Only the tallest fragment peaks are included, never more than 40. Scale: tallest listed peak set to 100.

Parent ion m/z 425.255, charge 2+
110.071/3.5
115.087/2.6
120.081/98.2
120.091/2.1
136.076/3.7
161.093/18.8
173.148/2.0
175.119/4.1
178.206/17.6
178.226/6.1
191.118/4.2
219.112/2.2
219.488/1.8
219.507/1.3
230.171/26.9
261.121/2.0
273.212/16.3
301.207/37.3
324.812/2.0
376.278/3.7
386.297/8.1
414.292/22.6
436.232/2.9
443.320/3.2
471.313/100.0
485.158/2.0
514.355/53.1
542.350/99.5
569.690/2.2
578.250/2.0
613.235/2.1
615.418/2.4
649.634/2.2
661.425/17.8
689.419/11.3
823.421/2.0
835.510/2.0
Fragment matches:
m/z 161.093: y2
m/z 301.207: b1
m/z 414.292: b2
m/z 471.313: b3
m/z 542.350: b4
m/z 689.419: b5
m/z 273.212: a1
m/z 386.297: a2
m/z 443.320: a3
m/z 514.355: a4
m/z 661.425: a5
m/z 191.118: internal AF-CO
m/z 219.112: internal AF
m/z 120.081: Imm-F
m/z 230.171: cleaved tag
Assignment: (+229.16)-AIGAFAA
Reliability: 0.90
Modified residues: a TMT 6/10/11-plex tag on the N-terminus | Explained intensity: 88% | Neutral mass: 848.495 Da | Specificity: one end was not made by the enzyme

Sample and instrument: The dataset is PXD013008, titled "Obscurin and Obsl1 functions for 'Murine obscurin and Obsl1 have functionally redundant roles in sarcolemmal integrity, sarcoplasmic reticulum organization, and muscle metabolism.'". The material is from Mus musculus. Sample conditions: run type: fraction series; material: tibialis anterior muscle. Enzyme: trypsin. Fragmentation was carried out by HCD, with LTQ Orbitrap Elite as the instrument.